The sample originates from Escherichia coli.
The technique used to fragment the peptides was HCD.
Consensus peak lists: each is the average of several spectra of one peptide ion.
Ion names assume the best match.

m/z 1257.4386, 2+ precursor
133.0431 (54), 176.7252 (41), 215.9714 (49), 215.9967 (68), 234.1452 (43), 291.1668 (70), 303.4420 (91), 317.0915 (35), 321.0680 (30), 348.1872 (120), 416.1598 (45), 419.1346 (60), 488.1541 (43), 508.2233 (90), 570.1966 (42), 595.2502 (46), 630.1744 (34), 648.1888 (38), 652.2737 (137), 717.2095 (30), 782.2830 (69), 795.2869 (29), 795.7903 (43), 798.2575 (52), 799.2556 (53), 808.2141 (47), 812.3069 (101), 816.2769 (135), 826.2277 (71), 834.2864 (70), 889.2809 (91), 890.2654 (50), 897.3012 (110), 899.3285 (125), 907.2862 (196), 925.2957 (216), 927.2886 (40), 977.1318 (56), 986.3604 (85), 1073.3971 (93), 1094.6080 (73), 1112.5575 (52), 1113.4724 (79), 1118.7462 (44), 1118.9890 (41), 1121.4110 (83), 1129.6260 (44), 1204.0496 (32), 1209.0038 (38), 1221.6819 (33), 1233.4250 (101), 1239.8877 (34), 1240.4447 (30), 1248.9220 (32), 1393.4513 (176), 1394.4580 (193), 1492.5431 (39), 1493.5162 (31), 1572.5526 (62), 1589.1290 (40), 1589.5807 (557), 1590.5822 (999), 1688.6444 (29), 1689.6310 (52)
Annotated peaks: y(2) +SK at 234.1452, y(3) +G at 291.1668, y(4) +G at 348.1872, y(5) +C(+57.02) at 508.2233, y(6) +S at 595.2502, y(7) +G at 652.2737, y(8) +C(+57.02) at 812.3069, y(9) +S at 899.3285, y(10) +S at 986.3604, y(11) +S at 1073.3971, y(12) +C(+57.02) at 1233.4250, y(13) +C(+57.02) at 1393.4513, y(14) +V at 1492.5431, y(15) +P at 1589.5807, y(15)^2 at 795.2869, y(16) +V at 1688.6444, b(5) at 419.1346, b(8) +SC(+57.02)C(+57.02) at 826.2277, b(9) +V at 925.2957, b(11) +PV at 1121.4110, y(15)-NH3 at 1572.5526, b(6)-H2O at 488.1541, b(7)-H2O at 648.1888, b(8)-H2O at 808.2141, b(9)-H2O at 907.2862, a(9) at 897.3012, precursor-NH3^2 at 1248.9220, internal C(+57.02)C(+57.02) at 321.0680, imm. C(cam) at 133.0431, y(15)^2 M+1 at 795.7903, y(13) M+1 at 1394.4580, y(15) M+1 at 1590.5822, y(16) M+1 at 1689.6310
Suggested sequence: GGC(+57.02)GSSC(+57.02)C(+57.02)VPVC(+57.02)C(+57.02)SSSC(+57.02)GSC(+57.02)GGSK
Assignment confidence: high
Mods: carbamidomethylation on C3, carbamidomethylation on C7, carbamidomethylation on C8, carbamidomethylation on C12, carbamidomethylation on C13, carbamidomethylation on C17 and carbamidomethylation on C20; Formula: C89H148N32O39S7; Monoisotopic mass: 2512.8626 Da; Matched intensity: 72%; Bond coverage: 16 of 23